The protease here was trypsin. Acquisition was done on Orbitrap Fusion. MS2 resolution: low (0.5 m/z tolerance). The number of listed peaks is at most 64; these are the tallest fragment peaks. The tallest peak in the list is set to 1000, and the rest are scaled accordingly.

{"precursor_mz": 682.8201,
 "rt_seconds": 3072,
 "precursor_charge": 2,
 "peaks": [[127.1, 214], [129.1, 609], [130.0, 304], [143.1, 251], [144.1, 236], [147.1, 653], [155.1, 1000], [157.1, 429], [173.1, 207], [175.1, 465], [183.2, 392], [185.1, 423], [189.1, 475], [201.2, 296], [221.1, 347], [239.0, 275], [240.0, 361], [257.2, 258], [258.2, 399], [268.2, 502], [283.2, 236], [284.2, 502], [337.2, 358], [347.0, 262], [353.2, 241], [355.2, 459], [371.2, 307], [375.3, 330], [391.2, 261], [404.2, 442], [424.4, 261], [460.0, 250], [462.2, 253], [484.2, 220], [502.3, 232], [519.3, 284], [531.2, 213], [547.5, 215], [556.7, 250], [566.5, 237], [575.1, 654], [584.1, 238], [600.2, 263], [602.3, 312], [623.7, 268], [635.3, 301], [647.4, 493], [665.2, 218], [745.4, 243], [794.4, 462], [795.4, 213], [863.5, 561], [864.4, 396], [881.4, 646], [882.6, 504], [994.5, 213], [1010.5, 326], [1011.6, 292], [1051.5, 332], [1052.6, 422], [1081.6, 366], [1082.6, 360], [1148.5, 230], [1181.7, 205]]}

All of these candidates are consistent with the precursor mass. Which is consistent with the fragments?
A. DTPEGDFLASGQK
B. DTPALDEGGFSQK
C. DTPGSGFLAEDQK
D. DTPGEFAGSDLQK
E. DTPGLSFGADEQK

E
In terms of matched b and y ions, the counts are 6 for A, 6 for B, 7 for C, 7 for D and 12 for E.

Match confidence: 0.99
Marked peaks: 147.1 y1 | 404.2 y3 | 519.3 y4 | 647.4 y6 | 794.4 y7 | 881.4 y8 | 994.5 y9 | 1051.5 y10 | 1148.5 y11 | 371.2 b4 | 484.2 b5 | 129.1 y1-18 | 257.2 y2-18 | 353.2 b4-18 | 189.1 a2 | 795.4 y7 13C